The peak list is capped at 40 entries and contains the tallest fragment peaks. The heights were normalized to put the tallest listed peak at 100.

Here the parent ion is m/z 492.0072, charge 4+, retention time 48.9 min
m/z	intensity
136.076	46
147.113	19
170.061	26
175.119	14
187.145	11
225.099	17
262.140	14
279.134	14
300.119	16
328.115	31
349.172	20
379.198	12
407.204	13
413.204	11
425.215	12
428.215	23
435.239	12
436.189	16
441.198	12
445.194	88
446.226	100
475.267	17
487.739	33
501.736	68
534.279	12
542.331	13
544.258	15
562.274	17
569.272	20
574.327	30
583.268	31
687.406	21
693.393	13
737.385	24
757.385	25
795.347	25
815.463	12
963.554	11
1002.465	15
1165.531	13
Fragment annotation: 136.076 [Y immonium] | 147.113 [y1] | 225.099 [b2] | 262.140 [y2] | 300.119 [PSD internal] | 328.115 [PDD internal] | 349.172 [y3] | 407.204 [b4-H2O] | 425.215 [b4] | 428.215 [y4-H2O] | 435.239 [ISHP internal] | 436.189 [b8-H2O 2+] | 441.198 [PDDI internal] | 445.194 [b8 2+] | 446.226 [y4] | 501.736 [b9 2+] | 534.279 [a5] | 544.258 [b5-H2O] | 562.274 [b5] | 574.327 [y5] | 583.268 [b10 2+] | 687.406 [y6] | 963.554 [y8] | 1002.465 [b9] | 1165.531 [b10]
Suggested sequence: HSISHPDDIYLIKPSDK, probability 0.99
Modifications: none
Chemical formula: C88H137N23O28
Theoretical neutral mass: 1964.0003 Da
Error: -0.3 ppm
Matched intensity: 71%
From protein: Prolyl oligopeptidase family protein (PBR_2222, D8DWZ4)
Location: 393-409
Taxon: Segatella baroniae
Measured neutral mass: 1964.000 Da
Stretches of unproven order: H1-S2, I3-S4, P6-D8

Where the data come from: The sample is from Segatella baroniae B14. Experimental condition: strain: B14; material: cells; medium: M2-B. For digestion, trypsin was used. Acquired on Q Exactive HF with HCD.